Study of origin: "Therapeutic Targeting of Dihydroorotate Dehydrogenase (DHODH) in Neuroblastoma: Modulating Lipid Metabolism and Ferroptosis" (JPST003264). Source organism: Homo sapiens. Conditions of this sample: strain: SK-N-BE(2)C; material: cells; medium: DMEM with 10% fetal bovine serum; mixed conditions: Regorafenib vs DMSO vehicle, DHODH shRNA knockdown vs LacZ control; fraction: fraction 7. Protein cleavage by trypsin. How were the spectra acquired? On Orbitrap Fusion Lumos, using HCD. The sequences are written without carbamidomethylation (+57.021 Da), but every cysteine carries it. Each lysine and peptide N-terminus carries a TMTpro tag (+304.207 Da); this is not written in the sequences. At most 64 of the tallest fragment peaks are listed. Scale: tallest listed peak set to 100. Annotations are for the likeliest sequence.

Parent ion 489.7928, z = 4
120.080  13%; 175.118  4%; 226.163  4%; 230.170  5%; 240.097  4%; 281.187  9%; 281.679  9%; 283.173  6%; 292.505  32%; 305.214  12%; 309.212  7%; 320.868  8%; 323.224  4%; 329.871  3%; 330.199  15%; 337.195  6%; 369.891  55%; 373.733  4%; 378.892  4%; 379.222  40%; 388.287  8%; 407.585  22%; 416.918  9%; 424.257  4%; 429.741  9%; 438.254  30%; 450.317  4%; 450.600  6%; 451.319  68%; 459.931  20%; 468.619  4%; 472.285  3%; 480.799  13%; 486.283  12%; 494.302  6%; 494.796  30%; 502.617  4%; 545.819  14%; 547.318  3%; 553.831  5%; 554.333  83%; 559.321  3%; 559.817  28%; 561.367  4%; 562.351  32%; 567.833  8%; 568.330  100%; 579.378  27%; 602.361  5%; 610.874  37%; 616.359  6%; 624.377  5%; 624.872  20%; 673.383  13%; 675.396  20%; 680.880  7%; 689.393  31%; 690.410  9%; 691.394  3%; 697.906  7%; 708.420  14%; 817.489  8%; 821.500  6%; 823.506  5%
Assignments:
* 451.319 = y1 +K
* 226.163 = y1 2+
* 579.378 = y2 +Q
* 708.420 = y3 +E
* 821.500 = y4 +I
* 309.212 = b2 2+ +RR
* 373.733 = b3 2+ +E
* 438.254 = b4 2+ +E
* 292.505 = b4 3+
* 494.796 = b5 2+ +L
* 330.199 = b5 3+
* 568.330 = b6 2+ +F
* 379.222 = b6 3+
* 624.872 = b7 2+ +I
* 416.918 = b7 3+
* 689.393 = b8 2+ +E
* 459.931 = b8 3+
* 502.617 = b9 3+ +Q
* 561.367 = y2-H2O
* 562.351 = y2-NH3
* 281.679 = y2-NH3 2+
* 690.410 = y3-H2O
* 691.394 = y3-NH3
* 429.741 = b4-NH3 2+
* 486.283 = b5-NH3 2+
* 559.321 = b6-H2O 2+
* 559.817 = b6-NH3 2+
* 616.359 = b7-NH3 2+
* 680.880 = b8-NH3 2+
* 120.080 = immonium F
* 305.214 = whole tag
Likeliest peptide: RREELFIEQK (99%)
Elemental formula: C75[13C]14H148N20[15N]4O24
Theoretical neutral mass: 1955.1449 Da
Explained intensity: 61%